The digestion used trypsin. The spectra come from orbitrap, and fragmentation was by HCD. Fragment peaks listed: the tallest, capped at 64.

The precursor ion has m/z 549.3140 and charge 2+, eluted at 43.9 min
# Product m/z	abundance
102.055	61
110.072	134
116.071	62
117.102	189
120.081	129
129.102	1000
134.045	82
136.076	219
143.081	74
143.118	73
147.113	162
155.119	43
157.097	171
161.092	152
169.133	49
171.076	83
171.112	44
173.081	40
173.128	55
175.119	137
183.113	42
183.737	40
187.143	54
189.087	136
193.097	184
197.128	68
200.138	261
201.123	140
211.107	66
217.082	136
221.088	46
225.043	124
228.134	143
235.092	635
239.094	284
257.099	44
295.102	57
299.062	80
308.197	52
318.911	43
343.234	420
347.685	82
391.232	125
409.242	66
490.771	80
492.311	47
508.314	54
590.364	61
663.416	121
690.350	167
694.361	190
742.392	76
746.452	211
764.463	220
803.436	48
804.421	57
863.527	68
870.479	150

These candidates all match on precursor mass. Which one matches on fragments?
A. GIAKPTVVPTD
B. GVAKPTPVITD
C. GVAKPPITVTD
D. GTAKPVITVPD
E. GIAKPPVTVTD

Selected: C, GVAKPPITVTD.

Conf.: 0.99
Annotation: a2 = 129.102; y2 = 235.092; a3 = 200.138; b8 = 764.463; b8-H2O = 746.452; b2 = 157.097; y8 = 870.479; b3 = 228.134; internal-TV = 201.123; y2-H2O = 217.082; b7 = 663.416; y1 = 134.045; y7 = 742.392; internal-VA-CO = 143.118; b9 = 863.527; internal-PPIT = 409.242; internal-TV-CO = 173.128; internal-PPITV = 508.314; internal-PPI = 308.197; internal-VA = 171.112; internal-TV-H2O = 183.113